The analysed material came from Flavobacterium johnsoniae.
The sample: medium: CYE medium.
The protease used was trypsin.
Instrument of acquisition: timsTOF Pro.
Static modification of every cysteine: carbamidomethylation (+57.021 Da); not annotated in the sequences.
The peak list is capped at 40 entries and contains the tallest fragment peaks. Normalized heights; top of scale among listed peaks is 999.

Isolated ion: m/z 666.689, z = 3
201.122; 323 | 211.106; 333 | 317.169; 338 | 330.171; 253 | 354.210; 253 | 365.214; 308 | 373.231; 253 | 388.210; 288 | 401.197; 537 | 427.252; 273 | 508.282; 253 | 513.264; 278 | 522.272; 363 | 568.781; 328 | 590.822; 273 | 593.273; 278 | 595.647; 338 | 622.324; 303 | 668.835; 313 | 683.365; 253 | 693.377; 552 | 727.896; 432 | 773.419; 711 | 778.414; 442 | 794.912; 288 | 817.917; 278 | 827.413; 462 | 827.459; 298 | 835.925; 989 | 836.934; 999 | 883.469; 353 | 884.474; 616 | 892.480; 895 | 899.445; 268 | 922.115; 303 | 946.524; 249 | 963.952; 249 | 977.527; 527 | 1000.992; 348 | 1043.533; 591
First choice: TLISEALNIAGHDKYPAGK (confidence 90%)
Formula: C89H144N24O28
Monoisotopic mass: 1997.0582 Da
Cleavages seen: 4 of 18
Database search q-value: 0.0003
From protein: Pectin or pectate lyase-like protein Polysaccharide lyase family 1 (Fjoh_4098, A5FCG0)
Species: Flavobacterium johnsoniae
Order not fixed by the main ion series: T1-L2, I3-E5, A6-I9, A10-H12, D13-K19
Ions assigned: 330.171: internal-ISE, 513.264: y10-18(2+), 522.272: y10(2+), 683.365: y13-18(2+), 727.896: y14(2+), 778.414: y7, 827.413: y16-17(2+), 883.469: y17-18(2+), 892.480: y17(2+), 1043.533: y10